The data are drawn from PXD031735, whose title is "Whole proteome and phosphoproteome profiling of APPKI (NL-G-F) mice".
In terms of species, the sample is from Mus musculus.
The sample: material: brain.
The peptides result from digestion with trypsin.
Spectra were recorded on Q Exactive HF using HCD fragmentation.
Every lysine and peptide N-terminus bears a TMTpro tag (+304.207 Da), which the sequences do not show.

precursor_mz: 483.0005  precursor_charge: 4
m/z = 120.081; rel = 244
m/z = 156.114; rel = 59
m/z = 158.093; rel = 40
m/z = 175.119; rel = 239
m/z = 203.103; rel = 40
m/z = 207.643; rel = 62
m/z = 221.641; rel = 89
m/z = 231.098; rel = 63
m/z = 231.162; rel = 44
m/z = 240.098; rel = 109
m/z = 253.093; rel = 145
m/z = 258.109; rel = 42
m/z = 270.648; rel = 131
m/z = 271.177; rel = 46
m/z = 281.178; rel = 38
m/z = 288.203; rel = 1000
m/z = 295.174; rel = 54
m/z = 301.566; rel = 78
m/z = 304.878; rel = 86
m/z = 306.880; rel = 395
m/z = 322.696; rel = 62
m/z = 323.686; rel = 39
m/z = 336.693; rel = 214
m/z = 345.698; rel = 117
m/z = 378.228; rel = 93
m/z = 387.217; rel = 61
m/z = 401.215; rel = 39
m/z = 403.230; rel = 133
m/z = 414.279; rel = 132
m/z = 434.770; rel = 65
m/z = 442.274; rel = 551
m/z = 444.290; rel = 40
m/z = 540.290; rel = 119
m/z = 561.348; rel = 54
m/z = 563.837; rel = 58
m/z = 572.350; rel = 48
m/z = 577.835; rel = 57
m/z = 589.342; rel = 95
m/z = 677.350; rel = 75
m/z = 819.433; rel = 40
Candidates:
* RQPS(+79.97)IASQHHDIR: 0.95
Mods: phosphorylation on S4
Chemical formula: C72[13C]7H131N26[15N]2O26P
Intensity explained: 44%
Bonds covered: 6 of 12
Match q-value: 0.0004
Protein: ATPase, Ca++ transporting, plasma membrane 1 (Atp2b1, A0A1W2P772)
Protein positions: 204-216
Taxon: Mus musculus
Peak identities:
* 175.119 = y1+
* 288.203 = y2+
* 403.230 = y3+
* 540.290 = y4+
* 270.648 = y4++
* 677.350 = y5+
* 231.162 = b1++
* 158.093 = y1-NH3+
* 271.177 = y2-NH3+
* 572.350 = b2-NH3+
* 378.228 = b4-H3PO4++
* 434.770 = b5-H3PO4++
* 577.835 = b8-H3PO4++
* 253.093 = HD internal